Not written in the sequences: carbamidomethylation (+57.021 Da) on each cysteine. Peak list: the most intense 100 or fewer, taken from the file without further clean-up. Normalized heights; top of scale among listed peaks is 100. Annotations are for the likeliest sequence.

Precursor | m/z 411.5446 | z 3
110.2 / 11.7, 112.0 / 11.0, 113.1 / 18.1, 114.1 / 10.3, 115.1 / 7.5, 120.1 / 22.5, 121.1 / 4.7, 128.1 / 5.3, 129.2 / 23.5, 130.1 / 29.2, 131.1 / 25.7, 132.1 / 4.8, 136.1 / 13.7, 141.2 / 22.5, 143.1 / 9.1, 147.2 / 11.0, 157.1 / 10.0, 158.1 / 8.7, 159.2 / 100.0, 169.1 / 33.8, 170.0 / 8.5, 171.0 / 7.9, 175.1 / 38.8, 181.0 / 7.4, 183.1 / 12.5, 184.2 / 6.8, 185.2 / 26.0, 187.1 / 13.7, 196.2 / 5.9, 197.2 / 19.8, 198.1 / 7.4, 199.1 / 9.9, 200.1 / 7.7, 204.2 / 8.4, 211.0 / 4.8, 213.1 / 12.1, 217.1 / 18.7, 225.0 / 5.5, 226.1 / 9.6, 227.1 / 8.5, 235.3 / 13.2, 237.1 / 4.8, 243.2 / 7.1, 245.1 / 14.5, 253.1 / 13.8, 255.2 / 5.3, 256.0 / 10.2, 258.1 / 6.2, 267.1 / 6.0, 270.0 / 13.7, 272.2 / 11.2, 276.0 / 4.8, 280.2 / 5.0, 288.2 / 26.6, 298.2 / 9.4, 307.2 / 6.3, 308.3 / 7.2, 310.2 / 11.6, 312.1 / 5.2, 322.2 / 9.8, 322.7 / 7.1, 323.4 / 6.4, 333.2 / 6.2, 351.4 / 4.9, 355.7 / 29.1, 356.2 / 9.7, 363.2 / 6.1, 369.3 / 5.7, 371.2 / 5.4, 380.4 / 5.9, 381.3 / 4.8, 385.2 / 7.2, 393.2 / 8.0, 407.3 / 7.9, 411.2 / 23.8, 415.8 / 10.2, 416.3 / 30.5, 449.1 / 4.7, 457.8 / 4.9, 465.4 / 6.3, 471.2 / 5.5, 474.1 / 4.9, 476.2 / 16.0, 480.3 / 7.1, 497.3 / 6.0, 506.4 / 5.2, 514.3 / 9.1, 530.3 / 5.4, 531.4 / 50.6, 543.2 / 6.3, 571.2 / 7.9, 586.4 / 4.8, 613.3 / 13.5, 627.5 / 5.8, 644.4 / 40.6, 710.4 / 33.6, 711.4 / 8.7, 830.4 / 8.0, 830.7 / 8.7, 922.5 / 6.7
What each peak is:
175.1 → y1 +R
288.2 → y2 +I
416.3 → y3 +K
531.4 → y4 +D
644.4 → y5 +L
322.7 → y5 2+
415.8 → y6 2+ +W
480.3 → y7 2+ +E
157.1 → y1-H2O
159.2 → imm W
Rank 1: GTDEWLDKIR, 0.99
Modified residues: none | Molecular formula: C54H85N15O18 | Calculated mass: 1231.6197 Da | Error: -6.3 ppm | Bond coverage: 7 of 9 | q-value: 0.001 | Protein: NAD-dependent epimerase/dehydratase domain-containing protein (AB1Y20_001196, A0AB34K807) | Observed mass: 1231.612 Da

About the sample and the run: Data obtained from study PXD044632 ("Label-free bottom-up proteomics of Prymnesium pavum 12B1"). This sample is of Prymnesium parvum origin. Recorded for this sample: strain: 12B1; material: lyophilized cell pellet; extract: tryptic peptides (urea/SDS lysate). Digestion of the proteins employed trypsin. The instrument in this experiment was Orbitrap Fusion; ions were fragmented by HCD. Fragment tolerance: 0.5 m/z.